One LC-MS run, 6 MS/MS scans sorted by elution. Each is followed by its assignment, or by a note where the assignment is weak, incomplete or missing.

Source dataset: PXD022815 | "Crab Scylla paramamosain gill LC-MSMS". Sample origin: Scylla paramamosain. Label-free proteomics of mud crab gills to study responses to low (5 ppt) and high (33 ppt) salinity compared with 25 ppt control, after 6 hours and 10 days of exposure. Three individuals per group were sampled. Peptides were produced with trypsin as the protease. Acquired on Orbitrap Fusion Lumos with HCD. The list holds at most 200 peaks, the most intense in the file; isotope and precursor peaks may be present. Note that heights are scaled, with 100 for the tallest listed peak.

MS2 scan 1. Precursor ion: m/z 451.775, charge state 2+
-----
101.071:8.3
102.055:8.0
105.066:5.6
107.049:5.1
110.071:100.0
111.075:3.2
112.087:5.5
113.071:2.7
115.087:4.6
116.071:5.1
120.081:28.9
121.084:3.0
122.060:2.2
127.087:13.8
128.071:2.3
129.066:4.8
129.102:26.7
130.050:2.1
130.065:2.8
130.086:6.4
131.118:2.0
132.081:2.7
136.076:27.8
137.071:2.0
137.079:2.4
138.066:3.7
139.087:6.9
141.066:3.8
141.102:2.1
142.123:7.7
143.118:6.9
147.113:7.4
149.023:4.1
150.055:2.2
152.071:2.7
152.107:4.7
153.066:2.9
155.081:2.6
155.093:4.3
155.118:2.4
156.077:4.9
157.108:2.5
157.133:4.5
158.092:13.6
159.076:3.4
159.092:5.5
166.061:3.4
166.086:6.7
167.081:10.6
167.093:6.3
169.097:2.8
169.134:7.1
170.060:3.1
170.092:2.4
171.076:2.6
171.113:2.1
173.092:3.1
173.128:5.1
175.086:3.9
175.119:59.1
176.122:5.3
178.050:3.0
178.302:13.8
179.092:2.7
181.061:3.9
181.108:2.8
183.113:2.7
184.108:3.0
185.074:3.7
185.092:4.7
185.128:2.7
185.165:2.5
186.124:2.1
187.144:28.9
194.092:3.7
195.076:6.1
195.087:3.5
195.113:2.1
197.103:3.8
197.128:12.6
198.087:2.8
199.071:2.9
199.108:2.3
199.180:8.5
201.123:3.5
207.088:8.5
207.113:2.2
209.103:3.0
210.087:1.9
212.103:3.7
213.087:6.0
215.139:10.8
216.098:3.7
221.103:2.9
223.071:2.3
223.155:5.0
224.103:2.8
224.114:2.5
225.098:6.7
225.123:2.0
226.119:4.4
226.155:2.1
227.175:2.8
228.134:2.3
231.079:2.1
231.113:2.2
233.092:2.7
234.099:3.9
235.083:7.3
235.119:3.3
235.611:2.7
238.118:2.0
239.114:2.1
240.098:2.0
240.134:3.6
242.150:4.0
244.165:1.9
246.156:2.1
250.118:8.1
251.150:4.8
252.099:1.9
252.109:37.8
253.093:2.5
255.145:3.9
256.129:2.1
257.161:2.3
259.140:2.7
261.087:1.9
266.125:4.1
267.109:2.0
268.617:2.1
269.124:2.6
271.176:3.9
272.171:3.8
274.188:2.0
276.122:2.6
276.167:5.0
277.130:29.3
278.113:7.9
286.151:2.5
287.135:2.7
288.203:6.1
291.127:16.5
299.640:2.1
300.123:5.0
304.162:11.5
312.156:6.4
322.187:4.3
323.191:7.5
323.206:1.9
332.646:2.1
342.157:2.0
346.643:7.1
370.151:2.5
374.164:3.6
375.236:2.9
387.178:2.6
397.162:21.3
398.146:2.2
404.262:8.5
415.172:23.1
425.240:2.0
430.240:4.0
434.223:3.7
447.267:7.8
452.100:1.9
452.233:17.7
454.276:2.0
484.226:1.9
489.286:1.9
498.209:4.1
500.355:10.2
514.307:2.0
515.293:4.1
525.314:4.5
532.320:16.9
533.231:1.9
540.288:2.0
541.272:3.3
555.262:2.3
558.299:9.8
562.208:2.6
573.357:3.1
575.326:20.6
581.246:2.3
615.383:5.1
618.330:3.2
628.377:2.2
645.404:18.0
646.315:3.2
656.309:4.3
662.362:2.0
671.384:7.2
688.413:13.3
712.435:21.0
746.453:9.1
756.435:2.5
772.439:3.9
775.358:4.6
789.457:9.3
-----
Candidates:
1. LTIQK[+43.0058]TR (good, 90%)
What each peak is: 175.119 is y1, 276.167 is y2, 447.267 is y3, 575.326 is y4, 688.413 is y5, 789.457 is y6, 215.139 is b2, 157.108 is y1-H2O, 158.092 is y1-NH3, 259.140 is y2-NH3, 430.240 is y3-NH3, 558.299 is y4-NH3, 671.384 is y5-NH3, 197.128 is b2-H2O, 187.144 is a2, 101.071 is immonium Q, 112.087 is immonium R-NH3, 176.122 is y1 13C

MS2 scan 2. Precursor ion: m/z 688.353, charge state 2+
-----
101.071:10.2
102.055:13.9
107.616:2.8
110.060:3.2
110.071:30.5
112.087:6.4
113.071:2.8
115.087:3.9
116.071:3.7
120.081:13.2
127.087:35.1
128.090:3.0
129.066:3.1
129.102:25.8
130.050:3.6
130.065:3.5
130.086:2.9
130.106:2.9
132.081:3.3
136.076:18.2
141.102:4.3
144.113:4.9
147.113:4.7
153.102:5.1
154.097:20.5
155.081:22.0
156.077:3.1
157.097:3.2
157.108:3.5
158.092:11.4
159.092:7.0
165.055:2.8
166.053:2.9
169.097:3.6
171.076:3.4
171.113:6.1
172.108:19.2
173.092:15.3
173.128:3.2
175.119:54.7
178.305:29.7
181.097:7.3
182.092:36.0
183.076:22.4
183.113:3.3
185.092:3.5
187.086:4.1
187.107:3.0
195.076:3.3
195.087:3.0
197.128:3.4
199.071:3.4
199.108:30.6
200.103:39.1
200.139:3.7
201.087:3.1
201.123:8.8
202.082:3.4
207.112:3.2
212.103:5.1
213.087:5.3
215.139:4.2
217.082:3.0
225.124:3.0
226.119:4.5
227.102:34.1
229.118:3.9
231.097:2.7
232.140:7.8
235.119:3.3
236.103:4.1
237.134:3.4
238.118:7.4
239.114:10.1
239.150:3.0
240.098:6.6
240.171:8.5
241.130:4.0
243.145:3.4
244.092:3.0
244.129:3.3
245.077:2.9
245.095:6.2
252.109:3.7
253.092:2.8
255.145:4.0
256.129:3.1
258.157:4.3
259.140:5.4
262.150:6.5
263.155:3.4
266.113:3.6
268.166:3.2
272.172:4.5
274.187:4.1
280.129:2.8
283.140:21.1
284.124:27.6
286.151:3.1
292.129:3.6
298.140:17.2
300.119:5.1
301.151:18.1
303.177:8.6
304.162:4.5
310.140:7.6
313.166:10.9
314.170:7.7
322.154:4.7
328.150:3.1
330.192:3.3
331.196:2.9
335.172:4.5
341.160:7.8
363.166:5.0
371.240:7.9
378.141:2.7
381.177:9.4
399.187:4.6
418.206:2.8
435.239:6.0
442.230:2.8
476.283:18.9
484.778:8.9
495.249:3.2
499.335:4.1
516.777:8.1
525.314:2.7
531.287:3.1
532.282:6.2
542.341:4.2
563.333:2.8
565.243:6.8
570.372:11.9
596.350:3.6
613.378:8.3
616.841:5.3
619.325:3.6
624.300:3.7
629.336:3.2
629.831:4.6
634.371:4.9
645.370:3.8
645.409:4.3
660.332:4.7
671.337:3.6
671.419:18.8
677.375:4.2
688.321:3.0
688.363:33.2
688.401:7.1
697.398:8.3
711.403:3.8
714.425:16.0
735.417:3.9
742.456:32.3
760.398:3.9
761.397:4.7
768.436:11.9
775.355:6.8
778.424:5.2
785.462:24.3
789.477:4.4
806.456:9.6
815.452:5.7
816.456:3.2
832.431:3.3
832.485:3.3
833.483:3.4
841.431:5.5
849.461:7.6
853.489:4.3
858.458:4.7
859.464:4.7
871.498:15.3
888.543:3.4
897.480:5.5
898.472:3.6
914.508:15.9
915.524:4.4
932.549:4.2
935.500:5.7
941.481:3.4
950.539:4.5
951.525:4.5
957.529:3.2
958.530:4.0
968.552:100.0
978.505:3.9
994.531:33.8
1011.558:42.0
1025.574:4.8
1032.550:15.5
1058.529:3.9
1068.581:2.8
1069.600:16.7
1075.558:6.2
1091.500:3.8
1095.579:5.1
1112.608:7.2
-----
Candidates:
1. QATPEATAK[+43.0058]LM[+15.9949]R (fair, 70%)
2. other (speculative, 30%)
What each peak is: 175.119 is y1, 322.154 is y2, 435.239 is y3, 677.375 is y5, 778.424 is y6, 849.461 is y7, 978.505 is y8, 1075.558 is y9, 200.103 is b2, 301.151 is b3, 157.108 is y1-H2O, 158.092 is y1-NH3, 258.157 is y2-CH4SO, 371.240 is y3-CH4SO, 542.341 is y4-CH4SO, 613.378 is y5-CH4SO, 714.425 is y6-CH4SO, 761.397 is y6-NH3, 785.462 is y7-CH4SO, 832.431 is y7-NH3, 914.508 is y8-CH4SO, 1011.558 is y9-CH4SO, 1058.529 is y9-NH3, 1112.608 is y10-CH4SO, 182.092 is b2-H2O, 183.076 is b2-NH3, 283.140 is b3-H2O, 284.124 is b3-NH3, 381.177 is b4-NH3, 101.071 is a1, 172.108 is a2, 226.119 is int ATA-H2O, 244.129 is int ATA, 280.129 is int PEA-H2O, 298.140 is int PEA, 310.140 is int TPE-H2O, 328.150 is int TPE, 399.187 is int ATPE, 102.055 is immonium E, 112.087 is immonium R-NH3

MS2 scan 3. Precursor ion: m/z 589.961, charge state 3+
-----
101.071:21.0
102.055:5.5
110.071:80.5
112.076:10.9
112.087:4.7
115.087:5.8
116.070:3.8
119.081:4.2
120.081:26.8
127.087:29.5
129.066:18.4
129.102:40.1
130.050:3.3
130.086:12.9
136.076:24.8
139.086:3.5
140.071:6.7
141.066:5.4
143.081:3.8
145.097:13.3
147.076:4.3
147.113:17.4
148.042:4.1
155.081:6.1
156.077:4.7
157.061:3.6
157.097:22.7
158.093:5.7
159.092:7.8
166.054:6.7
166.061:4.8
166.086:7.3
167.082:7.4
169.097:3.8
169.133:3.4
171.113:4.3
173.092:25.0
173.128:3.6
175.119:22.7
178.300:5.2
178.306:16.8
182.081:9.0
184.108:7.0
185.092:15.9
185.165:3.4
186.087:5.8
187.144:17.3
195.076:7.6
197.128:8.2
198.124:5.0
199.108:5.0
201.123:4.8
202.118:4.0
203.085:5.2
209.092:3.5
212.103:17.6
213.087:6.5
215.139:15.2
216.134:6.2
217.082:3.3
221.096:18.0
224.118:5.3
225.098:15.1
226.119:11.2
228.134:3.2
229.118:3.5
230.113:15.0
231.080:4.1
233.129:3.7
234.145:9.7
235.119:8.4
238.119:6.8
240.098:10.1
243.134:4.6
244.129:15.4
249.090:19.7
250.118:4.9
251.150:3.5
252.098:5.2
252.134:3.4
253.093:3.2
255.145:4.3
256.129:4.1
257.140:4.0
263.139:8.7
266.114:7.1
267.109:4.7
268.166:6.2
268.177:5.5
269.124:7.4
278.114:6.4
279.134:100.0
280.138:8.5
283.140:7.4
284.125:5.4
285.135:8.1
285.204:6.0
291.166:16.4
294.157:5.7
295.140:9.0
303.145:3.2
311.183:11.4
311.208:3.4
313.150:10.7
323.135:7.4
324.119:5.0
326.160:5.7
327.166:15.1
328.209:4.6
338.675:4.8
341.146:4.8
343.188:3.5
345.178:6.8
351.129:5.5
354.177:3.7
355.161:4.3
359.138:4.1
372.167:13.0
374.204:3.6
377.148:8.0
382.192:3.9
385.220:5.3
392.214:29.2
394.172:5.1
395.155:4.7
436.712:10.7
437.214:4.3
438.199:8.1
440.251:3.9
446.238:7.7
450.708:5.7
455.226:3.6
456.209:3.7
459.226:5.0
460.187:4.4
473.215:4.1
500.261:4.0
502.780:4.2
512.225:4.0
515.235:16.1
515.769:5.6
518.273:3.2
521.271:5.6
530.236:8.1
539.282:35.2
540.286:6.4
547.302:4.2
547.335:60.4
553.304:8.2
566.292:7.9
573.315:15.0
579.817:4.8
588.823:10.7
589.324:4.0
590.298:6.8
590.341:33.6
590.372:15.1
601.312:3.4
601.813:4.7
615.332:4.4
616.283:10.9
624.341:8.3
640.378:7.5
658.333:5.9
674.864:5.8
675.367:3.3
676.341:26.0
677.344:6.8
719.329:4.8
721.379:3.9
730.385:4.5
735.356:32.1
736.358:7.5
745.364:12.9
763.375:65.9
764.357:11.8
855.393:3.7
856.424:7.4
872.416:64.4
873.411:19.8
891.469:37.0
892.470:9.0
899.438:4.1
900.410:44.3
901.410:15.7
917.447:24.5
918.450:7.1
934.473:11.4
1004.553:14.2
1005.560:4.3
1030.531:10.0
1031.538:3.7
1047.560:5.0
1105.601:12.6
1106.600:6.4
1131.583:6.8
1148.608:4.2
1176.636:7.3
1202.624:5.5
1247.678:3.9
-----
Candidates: no reliable match

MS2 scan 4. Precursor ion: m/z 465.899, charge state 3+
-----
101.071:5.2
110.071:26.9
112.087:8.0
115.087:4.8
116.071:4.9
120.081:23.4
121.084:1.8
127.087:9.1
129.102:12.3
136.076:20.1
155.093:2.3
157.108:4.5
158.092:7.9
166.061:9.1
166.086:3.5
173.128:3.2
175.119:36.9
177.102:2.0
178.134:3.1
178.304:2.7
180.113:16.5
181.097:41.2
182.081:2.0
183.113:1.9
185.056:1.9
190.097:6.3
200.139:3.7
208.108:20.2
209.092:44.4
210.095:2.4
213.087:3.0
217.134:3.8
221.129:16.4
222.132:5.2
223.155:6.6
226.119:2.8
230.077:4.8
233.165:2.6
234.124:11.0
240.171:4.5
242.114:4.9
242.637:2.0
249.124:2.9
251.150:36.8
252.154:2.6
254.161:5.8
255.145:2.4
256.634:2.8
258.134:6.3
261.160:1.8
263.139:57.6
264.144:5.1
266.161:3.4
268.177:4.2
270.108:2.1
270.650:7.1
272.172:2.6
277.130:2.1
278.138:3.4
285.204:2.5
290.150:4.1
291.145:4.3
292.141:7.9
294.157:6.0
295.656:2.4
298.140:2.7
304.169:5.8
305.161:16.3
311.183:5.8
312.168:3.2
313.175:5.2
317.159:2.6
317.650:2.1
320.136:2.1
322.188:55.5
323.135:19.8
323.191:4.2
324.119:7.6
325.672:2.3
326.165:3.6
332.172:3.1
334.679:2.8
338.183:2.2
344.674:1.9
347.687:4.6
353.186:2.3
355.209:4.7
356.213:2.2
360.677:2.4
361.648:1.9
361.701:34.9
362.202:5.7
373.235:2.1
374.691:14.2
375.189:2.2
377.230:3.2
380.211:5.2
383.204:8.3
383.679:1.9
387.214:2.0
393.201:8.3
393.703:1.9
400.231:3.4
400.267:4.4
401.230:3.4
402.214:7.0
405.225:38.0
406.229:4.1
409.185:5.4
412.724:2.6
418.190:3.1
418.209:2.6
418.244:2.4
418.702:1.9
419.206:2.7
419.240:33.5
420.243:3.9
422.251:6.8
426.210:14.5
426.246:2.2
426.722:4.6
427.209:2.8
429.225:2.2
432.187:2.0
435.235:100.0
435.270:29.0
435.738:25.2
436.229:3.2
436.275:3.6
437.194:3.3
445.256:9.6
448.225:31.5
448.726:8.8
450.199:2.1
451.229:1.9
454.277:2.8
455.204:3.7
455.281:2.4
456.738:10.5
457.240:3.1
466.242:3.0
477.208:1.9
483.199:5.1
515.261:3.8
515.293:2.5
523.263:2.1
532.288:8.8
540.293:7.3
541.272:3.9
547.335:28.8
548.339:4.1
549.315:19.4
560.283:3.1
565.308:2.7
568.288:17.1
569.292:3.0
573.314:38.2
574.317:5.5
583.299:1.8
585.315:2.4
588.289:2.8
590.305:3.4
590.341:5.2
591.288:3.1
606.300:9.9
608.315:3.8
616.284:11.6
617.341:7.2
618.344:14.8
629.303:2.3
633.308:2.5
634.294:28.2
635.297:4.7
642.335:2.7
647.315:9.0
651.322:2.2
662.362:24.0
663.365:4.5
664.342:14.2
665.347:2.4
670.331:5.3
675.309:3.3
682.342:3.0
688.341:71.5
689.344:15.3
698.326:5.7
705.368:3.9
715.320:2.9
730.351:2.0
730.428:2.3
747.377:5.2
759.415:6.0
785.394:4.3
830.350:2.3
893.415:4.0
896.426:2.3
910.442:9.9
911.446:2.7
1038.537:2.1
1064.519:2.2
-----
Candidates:
1. LHK[+43.0058]YM[+15.9949]DNIFR (good, 90%)
What each peak is: 175.119 is y1, 322.188 is y2, 435.270 is y3, 549.315 is y4, 664.342 is y5, 251.150 is b2, 422.251 is b3, 585.315 is b4, 157.108 is y1-H2O, 158.092 is y1-NH3, 305.161 is y2-NH3, 418.244 is y3-NH3, 532.288 is y4-NH3, 647.315 is y5-NH3, 747.377 is y6-CH4SO, 910.442 is y7-CH4SO, 405.225 is b3-NH3, 568.288 is b4-NH3, 715.320 is b5-NH3, 830.350 is b6-NH3, 223.155 is a2, 110.071 is immonium H, 112.087 is immonium R-NH3, 120.081 is immonium F, 136.076 is immonium Y, 121.084 is immonium F 13C, 252.154 is b2 13C, 323.191 is y2 13C, 406.229 is b3-NH3 13C, 436.275 is y3 13C, 569.292 is b4-NH3 13C, 665.347 is y5 13C, 911.446 is y7-CH4SO 13C

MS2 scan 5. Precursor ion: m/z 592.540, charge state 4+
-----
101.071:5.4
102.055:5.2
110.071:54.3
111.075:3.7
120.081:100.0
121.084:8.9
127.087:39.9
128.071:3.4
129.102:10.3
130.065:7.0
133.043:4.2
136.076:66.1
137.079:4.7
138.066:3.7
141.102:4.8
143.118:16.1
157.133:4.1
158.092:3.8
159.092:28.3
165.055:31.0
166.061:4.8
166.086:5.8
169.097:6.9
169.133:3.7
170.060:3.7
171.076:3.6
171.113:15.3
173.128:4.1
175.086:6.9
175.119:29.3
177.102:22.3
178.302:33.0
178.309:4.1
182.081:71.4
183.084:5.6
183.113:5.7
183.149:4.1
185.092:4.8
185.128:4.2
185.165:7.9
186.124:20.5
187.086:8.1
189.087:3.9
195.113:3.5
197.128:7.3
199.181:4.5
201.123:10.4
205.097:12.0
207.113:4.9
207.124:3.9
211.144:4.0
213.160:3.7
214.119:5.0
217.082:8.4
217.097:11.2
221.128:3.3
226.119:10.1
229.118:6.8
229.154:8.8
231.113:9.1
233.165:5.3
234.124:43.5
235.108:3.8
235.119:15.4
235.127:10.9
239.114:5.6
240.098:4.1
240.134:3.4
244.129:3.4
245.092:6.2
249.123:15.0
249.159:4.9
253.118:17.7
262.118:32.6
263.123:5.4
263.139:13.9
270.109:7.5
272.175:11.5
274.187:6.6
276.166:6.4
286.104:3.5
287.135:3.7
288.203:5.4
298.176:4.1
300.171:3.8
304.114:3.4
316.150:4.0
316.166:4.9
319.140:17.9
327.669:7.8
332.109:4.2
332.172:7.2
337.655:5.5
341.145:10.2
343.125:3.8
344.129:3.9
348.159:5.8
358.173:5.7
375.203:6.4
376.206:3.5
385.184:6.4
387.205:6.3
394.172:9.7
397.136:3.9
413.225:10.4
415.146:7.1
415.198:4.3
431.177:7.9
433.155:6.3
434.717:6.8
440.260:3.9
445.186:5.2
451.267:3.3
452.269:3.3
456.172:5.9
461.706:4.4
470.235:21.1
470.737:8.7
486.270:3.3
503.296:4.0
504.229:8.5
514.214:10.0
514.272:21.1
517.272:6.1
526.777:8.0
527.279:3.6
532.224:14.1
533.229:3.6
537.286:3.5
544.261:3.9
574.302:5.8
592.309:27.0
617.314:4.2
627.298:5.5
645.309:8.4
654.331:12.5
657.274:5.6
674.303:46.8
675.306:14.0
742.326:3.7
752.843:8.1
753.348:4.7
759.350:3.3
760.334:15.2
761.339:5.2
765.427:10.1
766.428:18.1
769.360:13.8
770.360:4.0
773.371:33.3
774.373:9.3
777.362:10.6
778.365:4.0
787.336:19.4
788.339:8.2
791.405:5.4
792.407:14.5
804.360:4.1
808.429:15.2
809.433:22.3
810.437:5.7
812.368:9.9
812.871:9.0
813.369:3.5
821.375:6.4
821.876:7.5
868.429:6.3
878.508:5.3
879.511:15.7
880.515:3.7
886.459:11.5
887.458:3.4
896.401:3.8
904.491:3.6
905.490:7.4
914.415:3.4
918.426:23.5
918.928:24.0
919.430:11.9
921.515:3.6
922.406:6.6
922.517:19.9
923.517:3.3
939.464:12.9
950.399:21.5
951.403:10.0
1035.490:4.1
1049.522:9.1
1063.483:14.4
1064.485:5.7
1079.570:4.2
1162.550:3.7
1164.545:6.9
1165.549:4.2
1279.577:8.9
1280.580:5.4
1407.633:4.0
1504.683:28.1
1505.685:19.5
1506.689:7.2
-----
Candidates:
1. LGFNVPPHPQDDYLVC[+57.0215]THTR as its M+1 isotope (firm, 99%)
What each peak is: 175.119 is y1, 276.166 is y2, 413.225 is y3, 514.272 is y4, 674.303 is y5, 337.655 is y5^2+, 773.371 is y6, 886.459 is y7, 1049.522 is y8, 1164.545 is y9, 1279.577 is y10, 1407.633 is y11, 1504.683 is y12, 752.843 is y12^2+, 821.375 is y13^2+, 918.426 is y15^2+, 171.113 is b2, 158.092 is y1-NH3, 249.123 is y4-NH3^2+, 657.274 is y5-NH3, 812.368 is y13-H2O^2+, 300.171 is b3-H2O, 415.198 is b4-NH3, 143.118 is a2, 319.140 is int GFN, 332.172 is int PPH, 341.145 is int PQD, 456.172 is int PQDD, 101.071 is immonium Q, 110.071 is immonium H, 120.081 is immonium F, 133.043 is immonium C(cam), 136.076 is immonium Y, 111.075 is immonium H 13C, 121.084 is immonium F 13C, 137.079 is immonium Y 13C, 675.306 is y5 13C, 753.348 is y12^2+ 13C, 774.373 is y6 13C, 812.871 is y13-H2O^2+ 13C, 813.369 is y13-H2O^2+ 13C2, 821.876 is y13^2+ 13C, 887.458 is y7 13C, 918.928 is y15^2+ 13C, 919.430 is y15^2+ 13C2, 1165.549 is y9 13C, 1280.580 is y10 13C, 1505.685 is y12 13C, 1506.689 is y12 13C2

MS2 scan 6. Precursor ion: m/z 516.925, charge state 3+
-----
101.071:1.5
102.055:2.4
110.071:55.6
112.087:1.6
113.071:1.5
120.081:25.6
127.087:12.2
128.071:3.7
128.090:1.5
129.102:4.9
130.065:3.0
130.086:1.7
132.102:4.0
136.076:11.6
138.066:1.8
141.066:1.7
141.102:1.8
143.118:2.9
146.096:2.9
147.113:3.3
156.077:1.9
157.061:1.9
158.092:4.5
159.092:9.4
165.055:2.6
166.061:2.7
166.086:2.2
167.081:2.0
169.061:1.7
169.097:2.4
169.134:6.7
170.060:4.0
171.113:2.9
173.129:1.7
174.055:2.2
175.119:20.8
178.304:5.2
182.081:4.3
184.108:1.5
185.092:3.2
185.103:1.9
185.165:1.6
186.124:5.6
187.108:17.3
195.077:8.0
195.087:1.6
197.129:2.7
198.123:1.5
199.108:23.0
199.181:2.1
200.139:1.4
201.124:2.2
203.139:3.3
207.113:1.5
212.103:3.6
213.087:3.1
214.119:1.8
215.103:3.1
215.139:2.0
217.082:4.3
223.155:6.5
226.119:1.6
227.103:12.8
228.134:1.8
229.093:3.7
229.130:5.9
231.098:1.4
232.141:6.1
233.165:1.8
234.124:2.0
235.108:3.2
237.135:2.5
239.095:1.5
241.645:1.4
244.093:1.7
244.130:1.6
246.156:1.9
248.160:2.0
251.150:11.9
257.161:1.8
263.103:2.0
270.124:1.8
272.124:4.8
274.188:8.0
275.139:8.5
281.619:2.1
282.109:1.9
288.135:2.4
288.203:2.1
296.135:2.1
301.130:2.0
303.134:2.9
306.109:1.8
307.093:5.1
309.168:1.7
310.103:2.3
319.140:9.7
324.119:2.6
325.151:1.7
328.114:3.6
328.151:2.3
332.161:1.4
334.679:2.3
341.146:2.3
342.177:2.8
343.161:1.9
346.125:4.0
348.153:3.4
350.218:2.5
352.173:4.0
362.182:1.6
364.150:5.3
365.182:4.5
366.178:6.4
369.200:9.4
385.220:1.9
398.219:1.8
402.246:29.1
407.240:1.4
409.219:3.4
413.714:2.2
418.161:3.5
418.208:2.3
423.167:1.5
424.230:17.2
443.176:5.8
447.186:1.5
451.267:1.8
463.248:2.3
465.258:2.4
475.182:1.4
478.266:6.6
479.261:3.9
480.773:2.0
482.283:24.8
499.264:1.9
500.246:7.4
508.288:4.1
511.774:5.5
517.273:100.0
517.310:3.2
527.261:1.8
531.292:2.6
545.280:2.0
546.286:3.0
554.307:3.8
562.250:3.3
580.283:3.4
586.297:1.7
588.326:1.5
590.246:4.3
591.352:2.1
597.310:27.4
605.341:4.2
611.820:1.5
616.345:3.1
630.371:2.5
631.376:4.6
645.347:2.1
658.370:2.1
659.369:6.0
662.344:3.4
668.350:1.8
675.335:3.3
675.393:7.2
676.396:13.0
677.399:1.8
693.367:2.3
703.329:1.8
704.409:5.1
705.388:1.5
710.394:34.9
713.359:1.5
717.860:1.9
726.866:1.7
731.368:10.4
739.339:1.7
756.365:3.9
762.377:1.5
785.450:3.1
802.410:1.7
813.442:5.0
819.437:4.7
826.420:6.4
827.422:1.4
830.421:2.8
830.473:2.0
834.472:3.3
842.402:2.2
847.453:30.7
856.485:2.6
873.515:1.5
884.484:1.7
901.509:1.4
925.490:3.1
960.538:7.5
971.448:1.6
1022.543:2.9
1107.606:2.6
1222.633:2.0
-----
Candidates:
1. NPEWPVGTHLVHY (good, 90%)
What each peak is: 182.081 is y1, 319.140 is y2, 418.208 is y3, 531.292 is y4, 668.350 is y5, 334.679 is y5^2+, 826.420 is y7, 413.714 is y7^2+, 925.490 is y8, 463.248 is y8^2+, 1022.543 is y9, 511.774 is y9^2+, 717.860 is y12^2+, 212.103 is b2, 341.146 is b3, 301.130 is y2-H2O, 195.077 is b2-NH3, 324.119 is b3-NH3, 675.335 is b12-H2O^2+, 184.108 is a2, 102.055 is immonium E, 110.071 is immonium H, 136.076 is immonium Y, 159.092 is immonium W, 827.422 is y7 13C